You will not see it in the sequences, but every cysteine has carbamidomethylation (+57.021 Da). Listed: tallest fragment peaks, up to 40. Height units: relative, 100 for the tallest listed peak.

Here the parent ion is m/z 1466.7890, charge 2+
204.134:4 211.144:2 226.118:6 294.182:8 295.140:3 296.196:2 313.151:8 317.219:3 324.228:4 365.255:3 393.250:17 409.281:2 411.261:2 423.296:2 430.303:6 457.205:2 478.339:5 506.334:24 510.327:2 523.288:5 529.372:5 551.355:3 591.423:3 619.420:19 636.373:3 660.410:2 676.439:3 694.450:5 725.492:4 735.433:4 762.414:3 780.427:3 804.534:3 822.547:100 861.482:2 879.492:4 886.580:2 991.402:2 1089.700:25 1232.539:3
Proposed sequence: GSPQSPILVQLNYNGCDPGIPPVVLIGK (90%)
Elemental formula: C132H214N34O39S
Share of listed intensity explained: 88%
Cleavages seen: 10 of 27
Protein: Cytosol aminopeptidase (g.23115, A0A1B6EK62)
Residues: 277-304
Stretches of unproven order: G1-S5, P6-L8, Q10-D17, P18-I20, P22-V23, G27-K28
Explained peaks: 204.134 is y2 +GK; 317.219 is y3 +I; 430.303 is y4 +L; 529.372 is y5 +V; 725.492 is y7 +PV; 822.547 is y8 +P; 1089.700 is y11 +PGI; 457.205 is b5; 780.427 is b8 +PIL; 879.492 is b9 +V; 762.414 is b8-H2O; 861.482 is b9-H2O; 211.144 is internal PI; 226.118 is internal PQ; 294.182 is internal PPV; 295.140 is internal SPQ-H2O; 296.196 is internal PVV; 313.151 is internal SPQ; 324.228 is internal PIL; 393.250 is internal PPVV; 409.281 is internal PVVL; 411.261 is internal SPIL; 423.296 is internal PILV; 506.334 is internal PPVVL; 523.288 is internal PQSPI; 551.355 is internal PILVQ; 619.420 is internal PPVVLI; 636.373 is internal PQSPIL

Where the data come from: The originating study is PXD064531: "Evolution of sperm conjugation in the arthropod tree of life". The sample: organism: Cuerna striata; material: spermatostyles (pooled from several males); extract: SDS-PAGE gel slice, in-gel tryptic digest; fraction: gel slice 3. Peptides were produced with trypsin as the protease. Data acquired on Orbitrap Fusion Lumos.